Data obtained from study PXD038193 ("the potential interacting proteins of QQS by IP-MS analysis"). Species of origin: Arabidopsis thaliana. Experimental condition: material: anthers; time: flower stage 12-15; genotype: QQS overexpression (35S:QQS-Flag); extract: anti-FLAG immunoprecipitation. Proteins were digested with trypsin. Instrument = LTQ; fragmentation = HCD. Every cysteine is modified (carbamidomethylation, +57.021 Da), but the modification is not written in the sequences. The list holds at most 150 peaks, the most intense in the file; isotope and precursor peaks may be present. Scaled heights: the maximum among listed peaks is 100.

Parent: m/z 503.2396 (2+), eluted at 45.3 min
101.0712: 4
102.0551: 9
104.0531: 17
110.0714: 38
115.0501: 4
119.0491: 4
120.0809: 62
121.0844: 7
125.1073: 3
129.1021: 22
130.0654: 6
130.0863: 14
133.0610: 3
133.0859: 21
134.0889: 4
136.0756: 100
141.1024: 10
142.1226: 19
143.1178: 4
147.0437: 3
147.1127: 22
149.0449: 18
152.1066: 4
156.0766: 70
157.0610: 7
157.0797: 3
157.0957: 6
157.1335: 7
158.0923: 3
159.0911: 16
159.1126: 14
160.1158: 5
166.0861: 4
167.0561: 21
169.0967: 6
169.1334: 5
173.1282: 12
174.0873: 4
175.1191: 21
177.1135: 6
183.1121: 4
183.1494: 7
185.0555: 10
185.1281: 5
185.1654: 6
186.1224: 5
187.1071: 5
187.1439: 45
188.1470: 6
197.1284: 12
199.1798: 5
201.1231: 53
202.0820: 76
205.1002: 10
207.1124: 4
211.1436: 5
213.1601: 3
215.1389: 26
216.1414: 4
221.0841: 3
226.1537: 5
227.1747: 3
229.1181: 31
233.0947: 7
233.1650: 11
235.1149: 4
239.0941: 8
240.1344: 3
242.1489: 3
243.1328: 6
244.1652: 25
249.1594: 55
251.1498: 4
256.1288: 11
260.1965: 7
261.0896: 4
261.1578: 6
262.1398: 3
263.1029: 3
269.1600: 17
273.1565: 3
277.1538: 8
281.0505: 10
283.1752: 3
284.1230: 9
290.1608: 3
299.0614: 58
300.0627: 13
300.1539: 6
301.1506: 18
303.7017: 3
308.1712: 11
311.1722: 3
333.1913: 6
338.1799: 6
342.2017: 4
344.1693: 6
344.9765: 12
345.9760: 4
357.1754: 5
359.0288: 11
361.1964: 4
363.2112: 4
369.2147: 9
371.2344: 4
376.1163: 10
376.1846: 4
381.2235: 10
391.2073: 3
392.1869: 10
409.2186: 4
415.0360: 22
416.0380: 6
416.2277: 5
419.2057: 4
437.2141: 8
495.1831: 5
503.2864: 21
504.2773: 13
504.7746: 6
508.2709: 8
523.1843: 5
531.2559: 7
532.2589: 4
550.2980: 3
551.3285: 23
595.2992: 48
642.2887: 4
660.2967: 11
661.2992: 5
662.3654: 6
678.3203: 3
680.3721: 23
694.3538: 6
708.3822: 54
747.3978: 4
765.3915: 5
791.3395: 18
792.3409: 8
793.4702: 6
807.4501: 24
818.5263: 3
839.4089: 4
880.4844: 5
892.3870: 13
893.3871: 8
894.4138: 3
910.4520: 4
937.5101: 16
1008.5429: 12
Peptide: ITMEDFLH
Chance of being right: 98%
Runners-up: -
Modified residues: none
Molecular formula: C45H68N10O14S
Precursor neutral mass: 1004.465 Da
Specificity: one end was not made by the enzyme
Assignments: 156.0766 y1 | 269.1600 y2 | 416.2277 y3 | 531.2559 y4 | 660.2967 y5 | 791.3395 y6 | 892.3870 y7 | 215.1389 b2 | 251.1498 y2-H2O | 642.2887 y5-H2O | 197.1284 b2-H2O | 187.1439 a2 | 376.1163 internal MED | 376.1846 internal DFL | 523.1843 internal MEDF | 102.0551 imm. E | 104.0531 imm. M | 110.0714 imm. H | 120.0809 imm. F | 121.0844 imm. F 13C | 157.0797 y1 13C | 188.1470 a2 13C | 216.1414 b2 13C | 532.2589 y4 13C | 661.2992 y5 13C | 792.3409 y6 13C | 893.3871 y7 13C